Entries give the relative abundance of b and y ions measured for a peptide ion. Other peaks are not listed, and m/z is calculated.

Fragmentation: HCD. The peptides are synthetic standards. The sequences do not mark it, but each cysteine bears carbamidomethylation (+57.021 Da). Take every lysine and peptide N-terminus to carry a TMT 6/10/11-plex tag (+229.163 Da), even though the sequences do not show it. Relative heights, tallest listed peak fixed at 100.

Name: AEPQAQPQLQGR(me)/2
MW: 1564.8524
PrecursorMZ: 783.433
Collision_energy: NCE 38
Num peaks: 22
189.1346 13 y1
246.1561 5 y2
301.2073 41 b1
374.2146 5 y3
430.2499 100 b2
456.2565 1 y8++
487.2987 4 y4
527.3027 4 b3
568.8122 4 y10++
615.3573 1 y5
655.3613 16 b4
712.4100 32 y6
726.3984 18 b5
840.4686 6 y7
854.4570 41 b6
911.5057 9 y8
1039.5643 3 y9
1079.5682 5 b8
1136.6171 56 y10
1192.6523 3 b9
1265.6597 9 y11
1320.7109 1 b10

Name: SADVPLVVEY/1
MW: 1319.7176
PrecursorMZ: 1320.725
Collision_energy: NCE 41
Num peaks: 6
317.2022 8 b1
388.2393 7 b2
503.2663 100 b3
602.3347 14 b4
699.3875 8 b5
812.4716 4 b6

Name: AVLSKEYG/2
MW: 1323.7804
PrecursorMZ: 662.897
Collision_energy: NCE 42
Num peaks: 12
239.1026 1 y2
301.2073 100 b1
400.2757 79 b2
479.3285 8 b5++
513.3598 36 b3
543.8498 13 b6++
600.3918 18 b4
625.3815 2 b7++
725.4031 9 y4
812.4351 18 y5
925.5192 13 y6
1024.5876 8 y7

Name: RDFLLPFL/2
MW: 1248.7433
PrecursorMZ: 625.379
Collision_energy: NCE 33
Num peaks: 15
132.1019 4 y1
279.1703 25 y2
376.2231 87 y3
381.2290 19 b4++
386.2713 3 b1
437.7710 81 b5++
486.2974 100 b6++
489.3072 10 y4
501.2982 15 b2
559.8316 64 b7++
648.3667 3 b3
749.4596 1 y6
761.4507 23 b4
874.5348 96 b5
1118.6560 4 b7

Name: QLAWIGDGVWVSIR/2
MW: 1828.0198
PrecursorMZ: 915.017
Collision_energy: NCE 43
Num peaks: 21
175.1190 46 y1
288.2030 7 y2
358.2288 100 b1
375.2350 9 y3
471.3128 53 b2
474.3035 6 y4
542.3500 56 b3
660.3828 6 y5
728.4293 28 b4
759.4512 2 y6
816.4727 69 y7
841.5134 12 b5
931.4996 3 y8
988.5211 10 y9
1013.5618 6 b7
1070.5833 10 b8
1101.6051 7 y10
1169.6516 5 b9
1287.6844 5 y11
1358.7216 6 y12
1471.8057 3 y13

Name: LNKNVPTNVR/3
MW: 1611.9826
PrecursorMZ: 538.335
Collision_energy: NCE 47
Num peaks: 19
175.1190 86 y1
274.1874 11 y2
293.6690 2 y5++
343.2543 22 b1
388.2303 8 y3
407.7812 29 b3++
457.2972 14 b2
464.8026 100 b4++
489.2780 7 y4
514.3369 43 b5++
562.8632 2 b6++
578.8536 4 y8++
586.3307 58 y5
613.3871 9 b7++
635.8751 7 y9++
670.4086 7 b8++
685.3992 16 y6
799.4421 11 y7
928.5980 4 b4

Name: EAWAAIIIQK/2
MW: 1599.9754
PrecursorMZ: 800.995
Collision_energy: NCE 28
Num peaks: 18
359.2128 80 b1
376.2757 85 y1
430.2499 98 b2
504.3343 92 y2
616.3292 75 b3
617.4184 92 y3
687.3663 76 b4
730.5024 100 y4
758.4034 90 b5
843.5865 49 y5
871.4875 97 b6
914.6236 47 y6
984.5716 59 b7
985.6607 46 y7
1097.6556 23 b8
1171.7400 25 y8
1225.7142 12 b9
1242.7771 20 y9

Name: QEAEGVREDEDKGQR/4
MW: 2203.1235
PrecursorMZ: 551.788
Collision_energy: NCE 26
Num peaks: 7
359.2321 67 y4++
481.2668 67 y6++
506.6005 100 y11+++
622.3094 67 b9++
677.3445 33 b14+++
687.3511 33 b4
744.3442 67 b11++

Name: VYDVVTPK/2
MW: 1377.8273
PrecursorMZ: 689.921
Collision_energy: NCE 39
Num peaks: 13
329.2386 49 b1
376.2757 22 y1
473.3285 100 y2
492.3019 11 b2
574.3762 24 y3
607.3289 62 b3
673.4446 10 y4
706.3973 23 b4
772.5130 10 y5
805.4657 17 b5
887.5400 4 y6
906.5134 12 b6
1050.6033 7 y7

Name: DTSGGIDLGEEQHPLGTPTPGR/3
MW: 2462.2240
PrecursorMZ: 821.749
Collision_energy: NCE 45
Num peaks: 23
175.1190 25 y1
232.1404 2 y2
329.1932 22 y3
345.1971 34 b1
430.2408 2 y4
446.2448 15 b2
448.2534 2 y9++
527.2936 19 y5
533.2769 16 b3
590.2983 20 b4
628.3413 3 y6
647.3198 73 b5
685.3628 14 y7
760.4039 17 b6
798.4468 8 y8
875.4308 100 b7
895.4996 33 y9
988.5148 11 b8
1032.5585 3 y10
1045.5364 12 b9
1174.5789 7 b10
1303.6215 3 b11
1431.6801 1 b12

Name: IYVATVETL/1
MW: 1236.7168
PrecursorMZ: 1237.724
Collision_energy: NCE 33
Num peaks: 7
343.2543 54 b1
506.3176 100 b2
605.3860 96 b3
676.4232 90 b4
777.4708 82 b5
876.5392 42 b6
1005.5818 55 b7

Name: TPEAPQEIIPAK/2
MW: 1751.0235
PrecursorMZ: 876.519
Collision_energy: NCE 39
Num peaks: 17
331.2179 45 b1
376.2757 27 y1
447.3128 5 y2
544.3656 100 y3
557.3132 28 b3
628.3503 25 b4
657.4497 16 y4
711.4137 1 y11++
770.5338 4 y5
853.4617 2 b6
899.5764 3 y6
982.5043 10 b7
1095.5884 7 b8
1124.6876 5 y8
1195.7247 1 y9
1208.6724 4 b9
1421.8202 2 y11

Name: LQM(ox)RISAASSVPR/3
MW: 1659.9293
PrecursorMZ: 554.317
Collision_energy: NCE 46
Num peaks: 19
175.1190 91 y1
272.1717 89 y2
343.2543 100 b1
371.2401 18 y3
387.7283 2 b4++
458.2722 29 y4
471.3128 98 b2
522.3015 20 y10++
523.3049 5 b7++
545.3042 47 y5
558.8235 4 b8++
602.3395 4 b9++
616.3413 56 y6
618.3483 5 b3
687.3784 49 y7
774.4105 84 y8
887.4945 36 y9
1043.5956 5 y10
1045.6025 2 b7